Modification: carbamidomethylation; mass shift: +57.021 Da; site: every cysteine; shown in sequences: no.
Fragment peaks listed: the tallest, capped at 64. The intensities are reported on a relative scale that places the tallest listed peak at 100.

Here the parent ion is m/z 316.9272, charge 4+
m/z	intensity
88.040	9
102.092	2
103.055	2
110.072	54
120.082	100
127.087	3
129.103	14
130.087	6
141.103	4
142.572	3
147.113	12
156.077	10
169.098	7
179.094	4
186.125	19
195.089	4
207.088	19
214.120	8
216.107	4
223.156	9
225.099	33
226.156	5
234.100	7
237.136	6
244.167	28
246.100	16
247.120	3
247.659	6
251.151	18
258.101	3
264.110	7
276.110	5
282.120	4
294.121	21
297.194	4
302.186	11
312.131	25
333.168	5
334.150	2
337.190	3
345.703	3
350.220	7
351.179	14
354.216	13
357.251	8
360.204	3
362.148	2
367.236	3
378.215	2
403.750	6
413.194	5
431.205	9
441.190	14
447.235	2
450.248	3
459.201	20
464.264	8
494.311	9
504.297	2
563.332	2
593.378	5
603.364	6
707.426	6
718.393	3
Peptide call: HSSFVNVHLPK 0.99
Theoretical neutral mass: 1263.6724 Da; Mass error: +5.7 ppm; Backbone bonds with an ion: 9 of 10; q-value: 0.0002; Measured neutral mass: 1263.680 Da; Order not fixed by the main ion series: H1-S2
Peak assignments: immonium F (120.082), immonium H (110.072), b2 (225.099), y2 (244.167), b3 (312.131), b3-H2O (294.121), b4 (459.201), internal VN-CO (186.125), b2-H2O (207.088), internal HL (251.151), internal NVH (351.179), b4-H2O (441.190), y1-H2O (129.103), y6++ (354.216), y1 (147.113), y4 (494.311), internal HL-CO (223.156), a4 (431.205), y3 (357.251), internal VN (214.120), internal NVHL (464.264), internal VHL (350.220), internal VH (237.136), y1-NH3 (130.087), y7++ (403.750), y4++ (247.659), y6 (707.426), y2-H2O (226.156), y5 (593.378), y5++ (297.194), y6-NH3++ (345.703), internal VNVH (450.248)

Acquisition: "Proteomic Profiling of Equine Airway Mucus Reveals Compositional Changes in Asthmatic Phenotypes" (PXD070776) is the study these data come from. Sample organism: Equus caballus. The study asks how the protein composition of airway mucus changes in equine asthma. Mucus was isolated from bronchoalveolar lavage fluid of healthy horses and of horses with mild to moderate or severe asthma, mostly in technical triplicate, and quantified by label-free proteomics. Conditions of this sample: material: airway mucus from bronchoalveolar lavage fluid; extract: Alcian Blue precipitated mucus pellet, FASP tryptic digest. Digestion protease: trypsin. Recorded with HCD fragmentation (instrument: Q Exactive HF).